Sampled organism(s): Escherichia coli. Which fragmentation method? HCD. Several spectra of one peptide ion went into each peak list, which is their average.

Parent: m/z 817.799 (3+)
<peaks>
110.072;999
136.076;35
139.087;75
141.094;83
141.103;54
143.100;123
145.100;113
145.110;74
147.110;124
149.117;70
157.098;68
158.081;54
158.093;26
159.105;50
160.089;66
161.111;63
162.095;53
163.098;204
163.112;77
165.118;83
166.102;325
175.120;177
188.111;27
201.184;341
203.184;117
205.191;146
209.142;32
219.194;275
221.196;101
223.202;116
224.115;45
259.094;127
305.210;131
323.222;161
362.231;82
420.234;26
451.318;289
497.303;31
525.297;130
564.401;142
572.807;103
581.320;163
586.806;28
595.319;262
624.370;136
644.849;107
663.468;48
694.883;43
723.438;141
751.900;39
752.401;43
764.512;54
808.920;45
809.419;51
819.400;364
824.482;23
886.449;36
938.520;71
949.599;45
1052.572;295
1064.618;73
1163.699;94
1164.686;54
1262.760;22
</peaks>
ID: [iTRAQ8plex]-GYVVTNNHVVDNATVIK[iTRAQ8plex]
Match confidence: 99%
Modified residues: an iTRAQ 8-plex tag on the N-terminus and an iTRAQ 8-plex tag on K17; Intensity explained: 46%; From protein: Periplasmic serine endoprotease DegP (degP, P0C0V0); Location: 124-140; Order taken from the database: none
What each peak is: 110.07 imm(H) | 136.08 imm(Y) | 305.21 cleaved tag | 362.23 b1 | 451.32 y1 | 497.30 a2 | 525.30 b2 | 564.40 y2 | 586.81 b8-17^2 | 595.32 b8^2 | 624.37 b3 | 644.85 b9^2 | 663.47 y3 | 723.44 b4 | 751.90 b11^2 | 752.40 b11^2 iso1 | 764.51 y4 | 808.92 b12^2 | 809.42 b12^2 iso1 | 824.48 b5 | 886.45 b14-17^2 | 938.52 b6 | 949.60 y6 | 1052.57 b7 | 1064.62 y7 | 1163.70 y8 | 1164.69 y8 iso1 | 1262.76 y9